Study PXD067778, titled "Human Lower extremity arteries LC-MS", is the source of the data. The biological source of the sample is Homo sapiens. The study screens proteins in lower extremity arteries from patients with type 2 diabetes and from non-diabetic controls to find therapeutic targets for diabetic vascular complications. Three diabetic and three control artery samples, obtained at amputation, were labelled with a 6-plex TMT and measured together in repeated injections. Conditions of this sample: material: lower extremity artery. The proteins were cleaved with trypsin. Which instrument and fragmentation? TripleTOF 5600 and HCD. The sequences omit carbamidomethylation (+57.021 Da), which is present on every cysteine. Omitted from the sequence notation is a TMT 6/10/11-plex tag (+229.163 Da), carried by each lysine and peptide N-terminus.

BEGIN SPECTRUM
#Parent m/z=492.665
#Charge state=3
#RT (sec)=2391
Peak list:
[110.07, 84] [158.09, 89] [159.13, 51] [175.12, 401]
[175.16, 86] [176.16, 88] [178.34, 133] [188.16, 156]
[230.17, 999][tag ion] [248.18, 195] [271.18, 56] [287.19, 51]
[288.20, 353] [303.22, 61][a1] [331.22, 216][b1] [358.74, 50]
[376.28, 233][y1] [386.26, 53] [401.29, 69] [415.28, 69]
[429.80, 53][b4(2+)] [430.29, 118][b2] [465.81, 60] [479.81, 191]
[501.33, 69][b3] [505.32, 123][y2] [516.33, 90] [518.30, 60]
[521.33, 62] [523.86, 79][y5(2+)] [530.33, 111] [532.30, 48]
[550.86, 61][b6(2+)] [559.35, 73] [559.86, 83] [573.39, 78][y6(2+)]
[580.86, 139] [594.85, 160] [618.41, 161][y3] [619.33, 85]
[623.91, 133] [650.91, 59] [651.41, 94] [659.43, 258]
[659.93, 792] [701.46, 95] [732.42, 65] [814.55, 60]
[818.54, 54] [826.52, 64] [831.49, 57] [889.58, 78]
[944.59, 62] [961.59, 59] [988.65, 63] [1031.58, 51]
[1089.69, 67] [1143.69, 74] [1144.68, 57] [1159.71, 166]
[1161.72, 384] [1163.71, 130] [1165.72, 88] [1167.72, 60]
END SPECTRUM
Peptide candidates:
- TVAKLEK - 90%
Modifications: only the fixed ones; Molecular formula: C59[13C]12H125N12[15N]3O17; Calculated mass: 1474.9691 Da; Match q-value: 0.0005; Species: Homo sapiens; Precursor neutral mass: 1474.973 Da